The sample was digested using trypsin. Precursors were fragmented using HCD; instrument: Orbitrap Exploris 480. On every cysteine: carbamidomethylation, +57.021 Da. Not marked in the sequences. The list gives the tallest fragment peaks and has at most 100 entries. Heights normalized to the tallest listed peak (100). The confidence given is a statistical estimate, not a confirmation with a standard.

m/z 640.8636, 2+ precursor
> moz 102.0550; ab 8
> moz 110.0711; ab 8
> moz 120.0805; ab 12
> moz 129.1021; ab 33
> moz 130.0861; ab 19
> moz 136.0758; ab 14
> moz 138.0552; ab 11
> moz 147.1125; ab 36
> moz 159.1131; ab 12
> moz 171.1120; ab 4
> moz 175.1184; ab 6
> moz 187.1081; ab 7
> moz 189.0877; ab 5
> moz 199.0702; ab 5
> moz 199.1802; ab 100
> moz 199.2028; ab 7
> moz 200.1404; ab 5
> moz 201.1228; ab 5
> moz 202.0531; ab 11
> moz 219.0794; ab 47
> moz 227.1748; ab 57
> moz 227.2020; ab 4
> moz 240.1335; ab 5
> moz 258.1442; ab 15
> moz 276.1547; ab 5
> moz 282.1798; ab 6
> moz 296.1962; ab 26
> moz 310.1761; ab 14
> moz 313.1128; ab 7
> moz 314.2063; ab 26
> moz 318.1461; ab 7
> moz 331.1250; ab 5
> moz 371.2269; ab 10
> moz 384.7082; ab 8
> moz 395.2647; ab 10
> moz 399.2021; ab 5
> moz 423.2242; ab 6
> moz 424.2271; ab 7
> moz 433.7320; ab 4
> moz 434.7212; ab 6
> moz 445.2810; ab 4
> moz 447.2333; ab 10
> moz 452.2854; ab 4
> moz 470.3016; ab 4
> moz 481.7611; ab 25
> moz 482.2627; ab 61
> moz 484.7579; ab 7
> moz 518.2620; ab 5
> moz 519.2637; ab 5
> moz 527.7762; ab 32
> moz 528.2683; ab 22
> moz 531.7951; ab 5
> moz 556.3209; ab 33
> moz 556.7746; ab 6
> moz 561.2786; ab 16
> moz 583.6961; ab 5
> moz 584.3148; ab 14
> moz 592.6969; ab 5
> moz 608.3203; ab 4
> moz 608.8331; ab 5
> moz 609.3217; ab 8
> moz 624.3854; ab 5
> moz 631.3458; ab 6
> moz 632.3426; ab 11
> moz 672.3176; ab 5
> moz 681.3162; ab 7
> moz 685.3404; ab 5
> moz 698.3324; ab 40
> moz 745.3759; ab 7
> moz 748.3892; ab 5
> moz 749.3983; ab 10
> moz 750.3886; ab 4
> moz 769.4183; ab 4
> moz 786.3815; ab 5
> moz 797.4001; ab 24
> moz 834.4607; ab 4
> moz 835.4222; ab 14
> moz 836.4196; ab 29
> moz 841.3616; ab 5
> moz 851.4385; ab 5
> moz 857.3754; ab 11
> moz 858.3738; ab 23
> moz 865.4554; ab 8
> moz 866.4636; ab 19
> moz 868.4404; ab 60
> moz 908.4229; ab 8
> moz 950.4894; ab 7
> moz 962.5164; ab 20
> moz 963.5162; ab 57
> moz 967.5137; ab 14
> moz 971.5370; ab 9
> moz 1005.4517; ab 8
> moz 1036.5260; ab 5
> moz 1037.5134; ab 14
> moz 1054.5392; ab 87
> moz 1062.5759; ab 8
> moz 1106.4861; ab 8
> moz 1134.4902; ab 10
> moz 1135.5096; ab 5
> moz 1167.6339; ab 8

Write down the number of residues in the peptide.
11 residues long.

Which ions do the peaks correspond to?
mz,ion
110.0711,immonium H
129.1021,y1-H2O+
130.0861,y1-NH3+
136.0758,immonium Y
147.1125,y1+
159.1131,int(SV-CO)
171.1120,int(VA)
187.1081,int(SV)
199.1802,a2+
201.1228,int(LS)
227.1748,b2+
240.1335,int(SVA-H2O)
258.1442,int(SVA)
296.1962,b3-H2O+
310.1761,y2+
314.2063,b3+
371.2269,int(LSVA)
395.2647,b4-H2O+
399.2021,y6++
434.7212,y7++
447.2333,y3+
519.2637,y9-NH3++
527.7762,y9++
561.2786,y4+
584.3148,y10++
632.3426,prec-NH3++
681.3162,y5-NH3+
698.3324,y5+
797.4001,y6+
868.4404,y7+
950.4894,y8-NH3+
967.5137,y8+
971.5370,b9+
1036.5260,y9-H2O+
1037.5134,y9-NH3+
1054.5392,y9+
1167.6339,y10+

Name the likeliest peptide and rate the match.
ILSVAVHNHYK (very likely)
Likely interfering peptide: AM(ox)VPPHINAGTR, charge 2, m/z 640.33; its peaks: y1+ 175.1184, b2+ 219.0794, b3+ 318.1461, y6+ 631.3458, y8+ 865.4554, y9+ 962.5164